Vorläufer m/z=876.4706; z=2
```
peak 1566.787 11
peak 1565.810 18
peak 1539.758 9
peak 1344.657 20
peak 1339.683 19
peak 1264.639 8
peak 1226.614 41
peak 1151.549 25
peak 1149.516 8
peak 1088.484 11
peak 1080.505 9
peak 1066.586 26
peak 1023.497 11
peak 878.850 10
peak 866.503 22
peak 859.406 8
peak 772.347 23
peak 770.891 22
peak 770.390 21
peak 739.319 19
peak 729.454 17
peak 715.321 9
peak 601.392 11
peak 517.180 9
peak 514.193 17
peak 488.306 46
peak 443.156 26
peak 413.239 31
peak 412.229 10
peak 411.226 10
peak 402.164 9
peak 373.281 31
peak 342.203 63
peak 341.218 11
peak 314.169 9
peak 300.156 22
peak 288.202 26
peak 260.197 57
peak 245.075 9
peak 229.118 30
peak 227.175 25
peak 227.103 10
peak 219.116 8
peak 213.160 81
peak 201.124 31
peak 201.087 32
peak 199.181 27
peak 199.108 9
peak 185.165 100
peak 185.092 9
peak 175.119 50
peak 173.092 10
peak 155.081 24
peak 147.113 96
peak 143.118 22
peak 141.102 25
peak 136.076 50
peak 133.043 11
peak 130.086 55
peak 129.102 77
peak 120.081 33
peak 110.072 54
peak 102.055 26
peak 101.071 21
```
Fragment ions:
147.113 y1 +K
260.197 y2 +I
373.281 y3 +L
488.306 y4 +N(+0.98)
601.392 y5 +I
729.454 y6 +Q
866.503 y7 +H
1066.586 y9 +AE
1226.614 y10 +C(+57.02)
1339.683 y11 +L
1539.758 y13 +EA
770.390 y13++
213.160 b2 +LV
342.203 b3 +E
413.239 b4 +A
1023.497 b9
1151.549 b10 +Q
1264.639 b11 +I
129.102 y1-H2O
130.086 y1-NH3
185.165 a2
173.092 internal EA-CO
199.181 internal LI-CO
201.087 internal EA
201.124 internal VE-CO
227.175 internal LI
229.118 internal VE
300.156 internal VEA
314.169 internal EAL
101.071 immonium Q
102.055 immonium E
110.072 immonium H
133.043 immonium C(cam)
770.891 y13++ isotope
Plausible peptides:
- LVEALC(+57.02)AEHQIN(+0.98)LIK	secure
Mods: carbamidomethylation on C6 and deamidation on N12
Molecular formula: C77H130N20O24S
Monoisotopic mass: 1750.9288 Da
Precursor mass error: -1.2 ppm
Share of listed intensity explained: 69%
Protein: Small ribosomal subunit protein eS12 (RPS12, P25398)
Protein's organism: Homo sapiens
Measured neutral mass: 1750.927 Da

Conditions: Origin (species): Homo sapiens. Sample details: run type: fraction series; strain: MHCC97H; material: cells; health: hepatocellular carcinoma; method: Q Exactive, data-dependent LC-MS/MS. Precursor fragmentation: HCD.